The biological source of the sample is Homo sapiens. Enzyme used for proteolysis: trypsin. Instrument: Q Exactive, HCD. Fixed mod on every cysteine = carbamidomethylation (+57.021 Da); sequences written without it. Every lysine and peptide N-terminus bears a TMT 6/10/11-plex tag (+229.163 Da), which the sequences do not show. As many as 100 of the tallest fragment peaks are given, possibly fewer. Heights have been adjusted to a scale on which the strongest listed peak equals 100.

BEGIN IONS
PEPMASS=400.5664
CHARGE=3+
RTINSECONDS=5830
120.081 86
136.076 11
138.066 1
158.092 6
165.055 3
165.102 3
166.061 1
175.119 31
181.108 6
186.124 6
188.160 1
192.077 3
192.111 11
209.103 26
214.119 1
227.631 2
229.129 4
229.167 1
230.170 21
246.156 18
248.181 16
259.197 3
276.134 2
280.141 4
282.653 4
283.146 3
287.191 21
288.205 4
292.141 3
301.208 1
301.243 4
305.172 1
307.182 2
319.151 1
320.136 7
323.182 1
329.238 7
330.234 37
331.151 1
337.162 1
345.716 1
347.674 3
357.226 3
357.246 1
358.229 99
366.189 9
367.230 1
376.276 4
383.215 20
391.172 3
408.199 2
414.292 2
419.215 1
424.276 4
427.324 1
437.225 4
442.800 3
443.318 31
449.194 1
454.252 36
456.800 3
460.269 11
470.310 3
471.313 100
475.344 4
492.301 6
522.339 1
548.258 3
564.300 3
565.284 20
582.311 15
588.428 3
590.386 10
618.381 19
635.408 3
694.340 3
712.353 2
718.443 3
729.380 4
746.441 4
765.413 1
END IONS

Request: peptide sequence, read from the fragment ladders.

A precursor at m/z 400.5664 with charge 3+ means a neutral mass of 1198.677 Da.

We read the y series from the C-terminus, starting from water plus a proton (19.018):
y1 175.119: +156.101 = R
y2 246.156: +71.037 = A
y3 383.215: +137.059 = H
y4 454.252: +71.037 = A
y5 582.311: +128.059 = Q
y6 729.380: +147.069 = F
Between the last y ion and the whole peptide (MH+): 470.30 = a gap consistent with L/I + Q, after taking off the terminal +229.16

With a proton (1.007) as the starting point, the b ladder from the N-terminus reads:
b1 287.191: +286.184 = G with the terminal +229.16
b2 358.229: +71.038 = A
b3 471.313: +113.084 = L/I
b4 618.381: +147.068 = F
b5 746.441: +128.060 = Q

Spectrum assigned to GALFQAHAR (calc. 1198.677 Da). The steps do not tell L from I, so the letters chosen there are not shown by the ladders.

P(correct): 0.99
Assignments: y1 at 175.119; y2 at 246.156; y3 at 383.215; y3++ at 192.111; y4 at 454.252; y4++ at 227.631; y5 at 582.311; y6 at 729.380; y8+++ at 305.172; b1 at 287.191; b2 at 358.229; b3 at 471.313; b4 at 618.381; b5 at 746.441; y1-NH3 at 158.092; y2-NH3 at 229.129; y3-NH3 at 366.189; y4-NH3 at 437.225; y5-NH3 at 565.284; y5-NH3++ at 283.146; y6-NH3 at 712.353; a1 at 259.197; a2 at 330.234; a3 at 443.318; a4 at 590.386; a5 at 718.443; AH-CO internal at 181.108; AH internal at 209.103; FQ internal at 276.134; AHA internal at 280.141; QAH internal at 337.162; QAHA internal at 408.199; F immonium at 120.081; intact tag at 230.170